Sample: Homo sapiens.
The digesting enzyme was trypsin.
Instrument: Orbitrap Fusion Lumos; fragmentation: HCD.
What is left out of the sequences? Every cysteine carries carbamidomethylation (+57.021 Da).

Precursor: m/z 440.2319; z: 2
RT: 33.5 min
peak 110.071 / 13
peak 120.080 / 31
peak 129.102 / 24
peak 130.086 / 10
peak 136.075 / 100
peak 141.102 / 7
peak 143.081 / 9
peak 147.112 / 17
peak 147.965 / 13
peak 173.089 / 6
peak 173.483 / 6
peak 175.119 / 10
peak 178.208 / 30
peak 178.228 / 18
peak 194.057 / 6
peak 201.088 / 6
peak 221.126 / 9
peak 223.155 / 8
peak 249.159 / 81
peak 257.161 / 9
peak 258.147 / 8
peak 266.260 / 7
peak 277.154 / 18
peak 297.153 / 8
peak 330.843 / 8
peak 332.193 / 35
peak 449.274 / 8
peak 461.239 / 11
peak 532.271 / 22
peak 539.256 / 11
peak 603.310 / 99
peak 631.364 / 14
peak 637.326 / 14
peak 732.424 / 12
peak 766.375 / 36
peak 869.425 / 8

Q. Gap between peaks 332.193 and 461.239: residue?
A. The peaks are 129.046 apart, matching glutamate (E) with residue mass 129.043.

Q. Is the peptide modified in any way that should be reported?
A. Negative.

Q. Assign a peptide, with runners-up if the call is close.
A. LYAAEGQK
Reliability: 99%
Not ruled out: nothing close

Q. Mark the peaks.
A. 129.10 [y1-H2O] | 130.09 [y1-NH3] | 136.08 [immonium Y] | 143.08 [AA internal] | 147.11 [y1] | 201.09 [AE internal] | 249.16 [a2] | 257.16 [y2-H2O] | 258.15 [y2-NH3] | 277.15 [b2] | 332.19 [y3] | 461.24 [y4] | 532.27 [y5] | 603.31 [y6] | 766.38 [y7]

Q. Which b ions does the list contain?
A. b2.

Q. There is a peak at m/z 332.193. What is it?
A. Assignment for m/z 332.193: y3, i.e. the last 3 residues (GQK), charge 1+.

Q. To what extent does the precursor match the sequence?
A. Error in ppm: -0.6 (calculated m/z 440.2322).

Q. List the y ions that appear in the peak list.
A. y1, y3, y4, y5, y6 and y7.